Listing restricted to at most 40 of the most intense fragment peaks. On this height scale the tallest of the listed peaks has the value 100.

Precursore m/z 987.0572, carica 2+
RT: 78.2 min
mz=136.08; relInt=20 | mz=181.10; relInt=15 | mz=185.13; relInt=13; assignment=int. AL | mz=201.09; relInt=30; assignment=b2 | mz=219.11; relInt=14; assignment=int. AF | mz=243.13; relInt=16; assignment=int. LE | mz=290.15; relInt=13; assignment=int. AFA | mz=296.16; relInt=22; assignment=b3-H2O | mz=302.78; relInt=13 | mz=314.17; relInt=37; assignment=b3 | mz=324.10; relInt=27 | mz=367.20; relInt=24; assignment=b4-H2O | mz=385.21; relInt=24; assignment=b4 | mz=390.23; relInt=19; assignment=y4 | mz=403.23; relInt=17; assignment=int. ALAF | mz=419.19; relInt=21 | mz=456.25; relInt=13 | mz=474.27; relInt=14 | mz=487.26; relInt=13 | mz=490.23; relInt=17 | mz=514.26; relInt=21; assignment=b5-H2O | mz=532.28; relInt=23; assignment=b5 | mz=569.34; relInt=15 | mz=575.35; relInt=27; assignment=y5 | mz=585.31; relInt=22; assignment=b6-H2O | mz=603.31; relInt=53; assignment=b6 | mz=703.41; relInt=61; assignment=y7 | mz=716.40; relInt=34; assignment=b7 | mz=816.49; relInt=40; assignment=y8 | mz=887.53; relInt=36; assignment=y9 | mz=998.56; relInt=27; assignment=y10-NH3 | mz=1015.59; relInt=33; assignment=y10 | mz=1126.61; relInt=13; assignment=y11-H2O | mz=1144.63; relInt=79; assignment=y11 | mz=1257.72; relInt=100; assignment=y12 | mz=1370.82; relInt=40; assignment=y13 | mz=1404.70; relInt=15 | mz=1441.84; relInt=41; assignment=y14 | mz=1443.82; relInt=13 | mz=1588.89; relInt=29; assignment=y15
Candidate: EALAFAILEQALGAK[+57.0215]AATK - probable
PTMs: carbamidomethylation on K15; Formula: C89H149N23O27; Precursor mass error: +0.3 ppm; Matched intensity: 82%; Bond coverage: 13 of 18; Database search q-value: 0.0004; Species: Drosophila melanogaster

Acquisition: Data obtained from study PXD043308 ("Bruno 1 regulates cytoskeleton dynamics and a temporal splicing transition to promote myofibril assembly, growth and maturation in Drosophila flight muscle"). In terms of species, the sample is from Drosophila melanogaster. Sample conditions: material: flight muscle. The enzyme used for digestion was trypsin. Instrument: Q Exactive HF (fragmentation by HCD).